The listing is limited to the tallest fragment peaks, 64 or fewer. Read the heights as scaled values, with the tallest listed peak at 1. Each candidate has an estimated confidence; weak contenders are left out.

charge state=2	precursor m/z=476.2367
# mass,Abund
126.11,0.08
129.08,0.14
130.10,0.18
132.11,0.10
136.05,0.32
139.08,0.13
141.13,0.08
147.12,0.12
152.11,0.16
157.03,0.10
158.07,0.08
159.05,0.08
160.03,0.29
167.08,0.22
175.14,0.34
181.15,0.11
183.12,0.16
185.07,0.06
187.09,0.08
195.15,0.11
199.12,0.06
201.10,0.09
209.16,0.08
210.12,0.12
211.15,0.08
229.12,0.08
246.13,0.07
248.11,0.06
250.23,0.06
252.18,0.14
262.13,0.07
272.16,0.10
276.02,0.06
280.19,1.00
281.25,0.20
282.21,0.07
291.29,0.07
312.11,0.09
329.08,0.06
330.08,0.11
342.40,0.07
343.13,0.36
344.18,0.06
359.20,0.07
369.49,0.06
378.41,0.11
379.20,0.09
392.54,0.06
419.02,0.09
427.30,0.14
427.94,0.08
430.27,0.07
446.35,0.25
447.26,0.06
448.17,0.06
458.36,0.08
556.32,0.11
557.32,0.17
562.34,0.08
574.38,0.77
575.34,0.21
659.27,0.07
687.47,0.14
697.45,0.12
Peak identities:
m/z 175.14: y1
m/z 246.13: y2
m/z 359.20: y3
m/z 446.35: y4
m/z 574.38: y5
m/z 687.47: y6
m/z 229.12: y2-NH3
m/z 556.32: y5-H2O
m/z 557.32: y5-NH3
m/z 167.08: b2-H3PO4
m/z 280.19: b3-H3PO4
m/z 427.30: precursor-H3PO4^2
m/z 447.26: y4+i
m/z 575.34: y5+i
Peptide matches:
1. S[+79.9663]PLQSLAR, probability 99%
PTMs: phosphorylation on S1; Chemical formula: C37H67N12O15P; Calculated mass: 950.4586 Da; Precursor mass error: +0.2 ppm; Bonds covered: 6 of 7; Source protein: Tensin-1 (Tns1, E9Q0S6); Residues: 836-843; Protein's organism: Mus musculus; Precursor neutral mass: 950.459 Da; Order taken from the database: S1-P2

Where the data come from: Organism: Mus musculus. Note that the instrument was Orbitrap Fusion Lumos. Fragments were measured at unit resolution, so match them within 0.5 m/z.